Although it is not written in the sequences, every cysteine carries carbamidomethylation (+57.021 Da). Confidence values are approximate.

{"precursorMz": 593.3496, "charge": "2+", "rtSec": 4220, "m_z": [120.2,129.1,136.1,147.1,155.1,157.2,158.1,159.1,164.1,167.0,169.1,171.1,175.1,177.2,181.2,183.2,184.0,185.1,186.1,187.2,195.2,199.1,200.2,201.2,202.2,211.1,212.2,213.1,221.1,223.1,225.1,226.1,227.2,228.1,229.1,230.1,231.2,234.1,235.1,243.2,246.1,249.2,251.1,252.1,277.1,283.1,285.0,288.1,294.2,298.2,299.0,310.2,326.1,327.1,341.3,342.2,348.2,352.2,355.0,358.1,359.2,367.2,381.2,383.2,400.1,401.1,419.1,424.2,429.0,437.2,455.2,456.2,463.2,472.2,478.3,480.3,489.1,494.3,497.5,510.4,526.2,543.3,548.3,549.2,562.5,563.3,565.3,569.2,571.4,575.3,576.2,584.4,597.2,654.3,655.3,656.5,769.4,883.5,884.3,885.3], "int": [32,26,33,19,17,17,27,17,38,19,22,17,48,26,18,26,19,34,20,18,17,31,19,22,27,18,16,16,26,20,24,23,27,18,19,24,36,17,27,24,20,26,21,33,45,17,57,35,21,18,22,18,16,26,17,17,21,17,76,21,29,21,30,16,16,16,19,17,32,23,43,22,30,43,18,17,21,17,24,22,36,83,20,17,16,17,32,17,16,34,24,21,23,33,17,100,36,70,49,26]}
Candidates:
1. SSQNLLALLAR (confidence 0.99)
Formula: C51H92N16O16
Calculated monoisotopic mass: 1184.6877 Da
Explained intensity: 23%
Bonds covered: 7 of 10
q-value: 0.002
From protein: Serine/threonine-protein kinase ULK1 (ULK1, O75385)
Protein positions: 638-648
Taxon: Homo sapiens
Measured neutral mass: 1184.685 Da
Interpreted peaks: 147.1 [a2] | 157.2 [b2-H2O or y1-H2O] | 175.1 [y1 or b2] | 246.1 [y2] | 285.0 [b3-H2O] | 359.2 [y3] | 400.1 [b4-NH3] | 472.2 [y4] | 543.3 [y5] | 584.4 [precursor-H2O++] | 656.5 [y6] | 769.4 [y7] | 883.5 [y8] | 884.3 [y8 M+1]

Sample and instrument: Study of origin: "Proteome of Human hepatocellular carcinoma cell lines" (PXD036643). The sample was prepared from Homo sapiens. Proteomic profiling of nine commonly used hepatocellular carcinoma cell lines, with each cell line's digest fractionated by high-pH reversed-phase chromatography into six fractions and analysed by data-dependent LC-MS/MS. The aim is a proteome overview of the cell lines and a spectral library for DIA quantification. The runs here are the six fractions of one replicate of the HCCLM3 cell line. Protease for the digest: trypsin. Fragmentation by HCD; spectra measured on Q Exactive HF. Fragments were measured at unit resolution, so match them within 0.5 m/z.